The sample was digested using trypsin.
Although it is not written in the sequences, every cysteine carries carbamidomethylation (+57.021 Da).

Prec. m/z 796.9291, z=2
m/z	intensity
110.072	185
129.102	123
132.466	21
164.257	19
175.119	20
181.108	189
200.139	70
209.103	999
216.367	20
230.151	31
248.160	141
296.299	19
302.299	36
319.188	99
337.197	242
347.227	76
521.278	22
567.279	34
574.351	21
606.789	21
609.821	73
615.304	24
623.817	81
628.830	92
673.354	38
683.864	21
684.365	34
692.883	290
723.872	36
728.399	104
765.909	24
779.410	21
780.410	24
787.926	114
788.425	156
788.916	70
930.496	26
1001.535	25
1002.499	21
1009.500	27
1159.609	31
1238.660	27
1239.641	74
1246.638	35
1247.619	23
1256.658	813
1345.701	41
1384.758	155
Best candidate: HAKPSAANQNGGIVTK
Confidence: very strong, 99%
Modified residues: none | Theoretical neutral mass: 1591.8431 Da | Explained intensity: 91% | Bonds covered: 12 of 15 | Neutral mass: 1591.844 Da | Residues the ladder does not order: N8-N10
Ions assigned: {"110.072": "H immonium", "129.102": "y1-18", "181.108": "a2", "200.139": "internal AK", "209.103": "b2", "230.151": "y2-18", "248.160": "y2", "319.188": "b3-18", "337.197": "b3", "347.227": "y3", "521.278": "b5", "567.279": "b12^2", "574.351": "y6", "615.304": "b13-17^2", "623.817": "b13^2", "628.830": "y13^2", "673.354": "b14^2", "683.864": "y14-18^2", "684.365": "y14-17^2", "692.883": "y14^2", "723.872": "b15^2", "728.399": "y15^2", "787.926": "prec-18^2", "788.425": "prec-17^2", "930.496": "y9", "1001.535": "y10", "1159.609": "y12", "1238.660": "y13-18", "1239.641": "y13-17", "1246.638": "b13", "1256.658": "y13", "1345.701": "b14", "1384.758": "y14"}